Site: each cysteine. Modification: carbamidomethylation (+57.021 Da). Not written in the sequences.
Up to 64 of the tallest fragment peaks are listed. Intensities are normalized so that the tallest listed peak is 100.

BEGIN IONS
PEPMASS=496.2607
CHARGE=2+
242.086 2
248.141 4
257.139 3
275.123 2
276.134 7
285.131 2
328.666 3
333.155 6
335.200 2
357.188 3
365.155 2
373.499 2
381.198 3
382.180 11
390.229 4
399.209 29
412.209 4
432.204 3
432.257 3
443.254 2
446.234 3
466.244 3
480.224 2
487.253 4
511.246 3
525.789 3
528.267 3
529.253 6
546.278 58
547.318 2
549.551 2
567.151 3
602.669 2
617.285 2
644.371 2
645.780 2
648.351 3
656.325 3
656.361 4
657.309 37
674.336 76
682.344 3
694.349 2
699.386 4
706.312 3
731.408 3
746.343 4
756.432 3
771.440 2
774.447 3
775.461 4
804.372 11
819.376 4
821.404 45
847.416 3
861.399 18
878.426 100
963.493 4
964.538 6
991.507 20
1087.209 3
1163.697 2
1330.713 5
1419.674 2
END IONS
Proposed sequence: LGFQFHSR
Assignment confidence: 99%
Not ruled out: n/a
Chemical formula: C46H66N14O11
Calculated mass: 990.5035 Da
Bond coverage: 5 of 7
Protein's organism: Mus musculus
Observed mass: 990.507 Da
What each peak is: 248.141 [FQ-CO internal], 276.134 [FQ internal], 328.666 [y5-H2O 2+], 333.155 [GFQ internal], 381.198 [y3-H2O], 382.180 [y3-NH3], 399.209 [y3], 446.234 [b4], 480.224 [GFQF internal], 487.253 [parent-H2O 2+], 528.267 [y4-H2O], 529.253 [y4-NH3], 546.278 [y4], 656.325 [y5-H2O], 657.309 [y5-NH3], 674.336 [y5], 804.372 [y6-NH3], 821.404 [y6], 861.399 [y7-NH3], 878.426 [y7], 991.507 [parent]

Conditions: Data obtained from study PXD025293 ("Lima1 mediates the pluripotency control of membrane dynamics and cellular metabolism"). organism=Mus musculus. Sample details: treatment: proximity-dependent biotinylation of Lima1 interactors; extract: anti-biotin antibody enrichment of biotinylated peptides. The proteins had been digested by trypsin. The spectra were recorded on timsTOF Pro. Where isotope peaks gave a fragment's charge, it was converted to its singly charged m/z.